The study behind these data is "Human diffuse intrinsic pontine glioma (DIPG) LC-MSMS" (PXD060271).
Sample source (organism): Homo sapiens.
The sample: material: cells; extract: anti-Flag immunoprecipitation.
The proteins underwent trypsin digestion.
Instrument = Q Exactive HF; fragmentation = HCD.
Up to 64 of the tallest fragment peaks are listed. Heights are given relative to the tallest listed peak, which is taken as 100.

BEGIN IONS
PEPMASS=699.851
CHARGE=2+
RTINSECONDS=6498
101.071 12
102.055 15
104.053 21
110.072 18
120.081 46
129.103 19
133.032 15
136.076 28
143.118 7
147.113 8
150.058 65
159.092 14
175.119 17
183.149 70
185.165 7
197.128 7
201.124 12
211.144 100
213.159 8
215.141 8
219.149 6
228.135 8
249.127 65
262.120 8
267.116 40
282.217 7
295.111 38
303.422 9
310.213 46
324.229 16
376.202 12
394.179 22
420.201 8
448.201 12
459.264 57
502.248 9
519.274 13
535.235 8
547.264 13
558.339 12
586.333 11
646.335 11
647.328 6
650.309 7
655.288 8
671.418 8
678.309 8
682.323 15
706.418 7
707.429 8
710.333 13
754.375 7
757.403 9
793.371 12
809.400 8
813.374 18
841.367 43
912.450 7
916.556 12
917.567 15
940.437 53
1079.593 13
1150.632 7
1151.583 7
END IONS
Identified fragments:
M immonium 104.053
F immonium 120.081
Y immonium 136.076
y1+ 150.058
W immonium 159.092
int. PL-CO 183.149
int. LV-CO 185.165
int. VP 197.128
int. PL 211.144
int. LV 213.159
y2+ 249.127
int. FGG 262.120
a2+ 267.116
b2+ 295.111
int. VPL 310.213
b3+ 394.179
int. FGGW 448.201
y4+ 459.264
y5+ 558.339
b6+ 655.288
a7+ 813.374
b7+ 841.367
a8+ 912.450
b8+ 940.437
Rank 1: MYVFGGWVPLVM
Estimated probability: 99%
Modifications: none | Calculated mass: 1397.6876 Da | Bonds covered: 7 of 11 | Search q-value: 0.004 | Organism: Homo sapiens | Measured neutral mass: 1397.687 Da